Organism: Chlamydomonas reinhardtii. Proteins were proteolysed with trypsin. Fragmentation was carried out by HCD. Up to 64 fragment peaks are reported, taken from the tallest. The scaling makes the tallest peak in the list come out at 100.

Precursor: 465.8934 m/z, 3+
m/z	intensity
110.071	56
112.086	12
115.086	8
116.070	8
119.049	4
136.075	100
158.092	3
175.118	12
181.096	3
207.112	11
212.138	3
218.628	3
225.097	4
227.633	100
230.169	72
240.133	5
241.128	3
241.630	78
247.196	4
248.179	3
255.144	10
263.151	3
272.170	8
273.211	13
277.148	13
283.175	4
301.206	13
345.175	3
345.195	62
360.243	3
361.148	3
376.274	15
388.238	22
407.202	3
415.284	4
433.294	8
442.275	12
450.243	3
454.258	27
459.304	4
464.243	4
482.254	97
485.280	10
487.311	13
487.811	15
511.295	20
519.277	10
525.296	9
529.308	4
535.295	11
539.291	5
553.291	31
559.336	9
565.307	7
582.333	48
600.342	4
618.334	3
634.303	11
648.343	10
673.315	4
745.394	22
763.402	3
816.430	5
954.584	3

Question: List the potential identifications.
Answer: {"(+229.16)-DHAYAS(+79.97)GIRP": "confident, 98%"}

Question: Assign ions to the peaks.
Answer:
m/z 136.075: immonium Y
m/z 482.254: b2
m/z 241.630: b2++
m/z 230.169: cleaved tag
m/z 345.195: b1
m/z 110.071: immonium H
m/z 582.333: y6-H3PO4
m/z 553.291: b3
m/z 454.258: a2
m/z 745.394: y7-H3PO4
m/z 511.295: y5-H3PO4
m/z 277.148: b3++
m/z 112.086: immonium R-NH3
m/z 442.275: y4
m/z 255.144: y2-NH3
m/z 525.296: a3
m/z 272.170: y2
m/z 116.070: y1
m/z 816.430: y8-H3PO4
m/z 464.243: b2-H2O